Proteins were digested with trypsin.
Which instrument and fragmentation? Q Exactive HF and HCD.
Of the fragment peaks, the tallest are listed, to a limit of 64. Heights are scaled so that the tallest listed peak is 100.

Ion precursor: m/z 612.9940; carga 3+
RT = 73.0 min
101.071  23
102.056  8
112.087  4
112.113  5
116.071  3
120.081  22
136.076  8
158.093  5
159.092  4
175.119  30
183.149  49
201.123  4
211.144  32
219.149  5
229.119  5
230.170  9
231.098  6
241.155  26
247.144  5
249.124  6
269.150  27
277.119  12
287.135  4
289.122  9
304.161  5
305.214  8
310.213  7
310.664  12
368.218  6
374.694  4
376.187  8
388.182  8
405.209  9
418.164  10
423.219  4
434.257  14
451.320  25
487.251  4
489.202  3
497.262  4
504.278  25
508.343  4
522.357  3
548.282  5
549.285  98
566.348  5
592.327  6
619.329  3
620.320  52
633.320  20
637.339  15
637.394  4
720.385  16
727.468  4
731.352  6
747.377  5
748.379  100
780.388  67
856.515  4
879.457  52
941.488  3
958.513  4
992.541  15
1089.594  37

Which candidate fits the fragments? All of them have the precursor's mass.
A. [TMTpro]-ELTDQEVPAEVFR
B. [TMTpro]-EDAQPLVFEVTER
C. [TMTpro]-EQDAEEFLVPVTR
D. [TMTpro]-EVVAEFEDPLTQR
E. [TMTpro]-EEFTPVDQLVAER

B, which is [TMTpro]-EDAQPLVFEVTER.

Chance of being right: 99%
Labelled peaks: y1 175.119 | y2 304.161 | y3 405.209 | y4 504.278 | y5 633.320 | y6 780.388 | y7 879.457 | y8 992.541 | y9 1089.594 | b1 434.257 | b2 549.285 | b3 620.320 | b4 748.379 | b6 958.513 | y1-NH3 158.093 | y2-NH3 287.135 | y3-NH3 388.182 | y4-NH3 487.251 | b4-NH3 731.352 | b6-NH3 941.488 | a3 592.327 | a4 720.385 | int PL-CO 183.149 | int VT 201.123 | int PL 211.144 | int VF-CO 219.149 | int EV 229.119 | int TE 231.098 | int VF 247.144 | int FE-CO 249.124 | int FE 277.119 | int PLV 310.213 | int VFE 376.187 | imm. Q 101.071 | imm. E 102.056 | imm. R-NH3 112.087 | imm. F 120.081 | whole tag 305.214